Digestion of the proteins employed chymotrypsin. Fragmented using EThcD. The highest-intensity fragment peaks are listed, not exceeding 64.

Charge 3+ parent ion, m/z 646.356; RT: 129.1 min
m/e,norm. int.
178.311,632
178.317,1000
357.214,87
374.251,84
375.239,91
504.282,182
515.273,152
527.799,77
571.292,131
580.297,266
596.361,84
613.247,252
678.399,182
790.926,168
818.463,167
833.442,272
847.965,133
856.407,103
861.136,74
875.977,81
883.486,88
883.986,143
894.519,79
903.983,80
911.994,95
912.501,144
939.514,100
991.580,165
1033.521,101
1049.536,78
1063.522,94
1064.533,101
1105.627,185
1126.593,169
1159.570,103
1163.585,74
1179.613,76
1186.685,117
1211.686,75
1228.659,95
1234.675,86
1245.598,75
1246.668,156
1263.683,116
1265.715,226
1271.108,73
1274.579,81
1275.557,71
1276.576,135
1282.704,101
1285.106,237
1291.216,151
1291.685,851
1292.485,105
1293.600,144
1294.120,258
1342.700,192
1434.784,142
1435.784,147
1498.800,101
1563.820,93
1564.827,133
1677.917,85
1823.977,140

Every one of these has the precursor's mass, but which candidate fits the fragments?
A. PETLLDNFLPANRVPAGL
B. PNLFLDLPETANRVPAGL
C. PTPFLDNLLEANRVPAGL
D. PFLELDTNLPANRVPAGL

D, PFLELDTNLPANRVPAGL. Matched b, y, c and z ions: 14 for A, 12 for B, 12 for C and 19 for D.

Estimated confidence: 0.99
Fragment ions:
  833.44 c7
  1342.70 c12
  1105.63 z11
  504.28 c4
  790.93 b14²⁺
  991.58 z10
  1435.78 z14+H
  912.50 z17²⁺
  883.99 c16²⁺+i
  1434.78 z14
  1823.98 z17
  1564.83 z15+H
  847.97 c15²⁺
  1498.80 c13
  1228.66 c11
  911.99 c17²⁺
  1563.82 z15
  375.24 c3
  883.49 c16²⁺
  357.21 y4
  1677.92 z16+H
  596.36 z6
  894.52 y9